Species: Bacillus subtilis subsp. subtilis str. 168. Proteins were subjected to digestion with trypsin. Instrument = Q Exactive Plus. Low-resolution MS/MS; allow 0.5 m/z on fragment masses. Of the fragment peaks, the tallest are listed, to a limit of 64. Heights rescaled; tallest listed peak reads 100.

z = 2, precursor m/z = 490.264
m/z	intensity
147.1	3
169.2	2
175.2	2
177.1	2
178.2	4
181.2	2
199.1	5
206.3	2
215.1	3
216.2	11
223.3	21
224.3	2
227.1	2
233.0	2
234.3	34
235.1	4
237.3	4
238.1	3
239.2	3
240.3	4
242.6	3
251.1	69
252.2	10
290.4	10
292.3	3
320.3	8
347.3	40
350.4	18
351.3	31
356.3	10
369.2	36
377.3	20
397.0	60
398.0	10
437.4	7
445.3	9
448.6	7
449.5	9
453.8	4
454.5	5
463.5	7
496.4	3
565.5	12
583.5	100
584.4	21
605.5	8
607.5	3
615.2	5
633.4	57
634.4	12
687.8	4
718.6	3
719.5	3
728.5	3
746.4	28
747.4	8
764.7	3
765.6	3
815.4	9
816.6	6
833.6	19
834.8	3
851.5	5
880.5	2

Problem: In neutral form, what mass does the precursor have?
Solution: Subtract 1.00728 from the m/z and multiply the result by 2: 978.513 Da.

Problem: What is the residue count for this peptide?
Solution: Its length is 9 residues.

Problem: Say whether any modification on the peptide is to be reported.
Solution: Yes, cyclisation to pyroglutamate on the N-terminus.

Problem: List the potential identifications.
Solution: (-17.03)-QDGLVHISK [firm]

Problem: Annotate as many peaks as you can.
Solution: 147.1: y1; 199.1: a2; 216.2: y2-H2O; 227.1: b2; 234.3: y2; 292.3: y5^2; 347.3: y3; 377.3: y7^2; 496.4: b5; 565.5: y5-H2O; 583.5: y5; 584.4: y5 isotope; 633.4: b6; 634.4: b6 isotope; 728.5: b7-H2O; 746.4: b7; 747.4: b7 isotope; 815.4: b8-H2O; 833.6: b8; 851.5: y8-NH3

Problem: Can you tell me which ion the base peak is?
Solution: m/z 583.5 is due to y5, that is, the last 5 residues (VHISK), charge 1+.

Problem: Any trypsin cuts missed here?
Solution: The peptide contains none.